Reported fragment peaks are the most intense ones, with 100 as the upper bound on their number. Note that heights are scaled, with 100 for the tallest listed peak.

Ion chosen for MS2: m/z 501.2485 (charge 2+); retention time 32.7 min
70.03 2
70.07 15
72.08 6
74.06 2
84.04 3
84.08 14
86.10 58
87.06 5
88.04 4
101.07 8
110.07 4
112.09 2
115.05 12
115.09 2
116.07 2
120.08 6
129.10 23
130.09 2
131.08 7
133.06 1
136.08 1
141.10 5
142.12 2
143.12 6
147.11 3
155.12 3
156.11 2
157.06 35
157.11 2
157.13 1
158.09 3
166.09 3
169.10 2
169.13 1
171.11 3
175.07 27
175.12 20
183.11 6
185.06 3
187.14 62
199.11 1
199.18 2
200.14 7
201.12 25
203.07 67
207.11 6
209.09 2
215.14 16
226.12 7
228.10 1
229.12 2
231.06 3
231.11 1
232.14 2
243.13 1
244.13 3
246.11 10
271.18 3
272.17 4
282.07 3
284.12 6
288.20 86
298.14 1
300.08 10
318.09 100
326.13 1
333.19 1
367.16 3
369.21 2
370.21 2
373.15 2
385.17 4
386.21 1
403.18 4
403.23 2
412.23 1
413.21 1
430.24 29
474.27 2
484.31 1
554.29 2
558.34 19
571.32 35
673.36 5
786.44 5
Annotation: 318.09 [b3] | 288.20 [y2] | 203.07 [b2] | 86.10 [immonium L/I] | 571.32 [y5] | 175.07 [a2] | 201.12 [internal-DI-CO] | 175.12 [y1] | 70.07 [immonium P] | 300.08 [b3-H2O] | 284.12 [internal-PAD] | 141.10 [internal-PA-CO] | 88.04 [immonium D] | 231.06 [internal-DD] | 271.18 [y2-NH3] | 185.06 [b2-H2O] | 158.09 [y1-NH3] | 169.10 [internal-PA] | 474.27 [y4] | 403.23 [y3] | 157.11 [y1-H2O] | 229.12 [internal-DI] | 112.09 [immonium R-NH3] | 554.29 [y5-NH3]
Leading candidate: SDDIPADIR [0.99]
Mods: none
Monoisotopic mass: 1000.4825 Da
Error: -0.1 ppm
Intensity explained: 56%
Bonds covered: 7 of 8
Observed mass: 1000.482 Da
Order not shown by the fragments: S1-D2

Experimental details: The sample was prepared from Priestia megaterium NBRC 15308 = ATCC 14581. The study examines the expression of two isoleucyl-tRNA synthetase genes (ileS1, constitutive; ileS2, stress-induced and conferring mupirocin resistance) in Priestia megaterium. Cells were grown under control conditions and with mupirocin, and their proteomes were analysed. Conditions of this sample: strain: NBRC 15308 (ATCC 14581). Enzyme used for proteolysis: trypsin. Data acquired on Q Exactive.